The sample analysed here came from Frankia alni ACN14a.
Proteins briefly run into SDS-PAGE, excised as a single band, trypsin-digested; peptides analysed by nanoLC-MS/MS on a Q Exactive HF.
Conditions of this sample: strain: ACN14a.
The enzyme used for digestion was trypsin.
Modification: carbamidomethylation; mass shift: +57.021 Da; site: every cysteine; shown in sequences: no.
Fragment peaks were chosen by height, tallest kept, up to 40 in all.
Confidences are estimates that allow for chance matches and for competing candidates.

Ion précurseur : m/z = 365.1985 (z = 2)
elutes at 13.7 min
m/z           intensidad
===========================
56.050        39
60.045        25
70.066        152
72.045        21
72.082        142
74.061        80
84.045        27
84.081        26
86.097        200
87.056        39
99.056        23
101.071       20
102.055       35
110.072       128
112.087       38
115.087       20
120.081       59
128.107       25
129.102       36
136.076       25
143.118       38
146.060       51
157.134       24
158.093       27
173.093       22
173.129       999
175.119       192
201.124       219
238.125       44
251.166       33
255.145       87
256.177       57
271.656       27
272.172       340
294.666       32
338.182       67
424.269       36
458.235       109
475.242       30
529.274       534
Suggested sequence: SLAGEPR
Posterior probability: 0.95
Precursor mass error: +1.0 ppm | Explained intensity: 72% | Cleavages seen: 4 of 6 | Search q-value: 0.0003 | From protein: SAM-dependent MTase RsmB/NOP-type domain-containing protein (FRAAL5224, Q0RF90) | Species: Frankia alni | Measured neutral mass: 728.382 Da | Order not fixed by the main ion series: S1-L2, G4-E5
Identified fragments:
a2: 173.129
y5: 529.274
y2: 272.172
b2: 201.124
L/I immonium: 86.097
y1: 175.119
P immonium: 70.066
y4: 458.235
y2-NH3: 255.145
R-NH3 immonium: 112.087
E immonium: 102.055
E-H2O immonium: 84.045
y1-NH3: 158.093
a1: 60.045